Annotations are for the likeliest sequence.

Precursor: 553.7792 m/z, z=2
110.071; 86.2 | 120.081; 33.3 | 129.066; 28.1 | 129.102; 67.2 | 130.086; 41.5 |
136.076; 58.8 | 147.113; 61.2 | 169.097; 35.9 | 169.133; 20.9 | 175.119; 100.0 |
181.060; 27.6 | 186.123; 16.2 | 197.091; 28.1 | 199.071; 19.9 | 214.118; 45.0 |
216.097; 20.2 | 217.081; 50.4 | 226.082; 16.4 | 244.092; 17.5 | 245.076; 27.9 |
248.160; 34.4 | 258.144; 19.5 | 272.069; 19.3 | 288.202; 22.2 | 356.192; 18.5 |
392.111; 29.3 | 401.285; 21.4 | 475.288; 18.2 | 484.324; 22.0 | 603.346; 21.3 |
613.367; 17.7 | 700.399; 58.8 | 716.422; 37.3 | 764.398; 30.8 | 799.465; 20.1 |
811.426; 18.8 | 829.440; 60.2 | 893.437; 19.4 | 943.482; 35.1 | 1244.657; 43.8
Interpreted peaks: 175.119 (y1); 288.202 (y2); 401.285 (y3); 764.398 (y6); 893.437 (y7); 214.118 (b2); 484.324 (y4-CH4SO); 613.367 (y5-CH4SO); 700.399 (y6-CH4SO); 829.440 (y7-CH4SO); 943.482 (y8-CH4SO); 197.091 (b2-NH3); 186.123 (a2)
Best match: VNESEM[+15.9949]LIR [confident]
Monoisotopic mass: 1105.5438 Da | Share of listed intensity explained: 35% | Precursor neutral mass: 1105.544 Da

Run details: The study covers Spodoptera frugiperda and Trichoplusia ni. Sample details: strain: Sf21; material: cells; extract: tryptic peptides, high pH reversed-phase prefractionated; method: MaxQuant Andromeda peak list, HCD FTMS. The enzyme used for digestion was trypsin. The software merged each recognised isotope cluster into one peak at charge 1.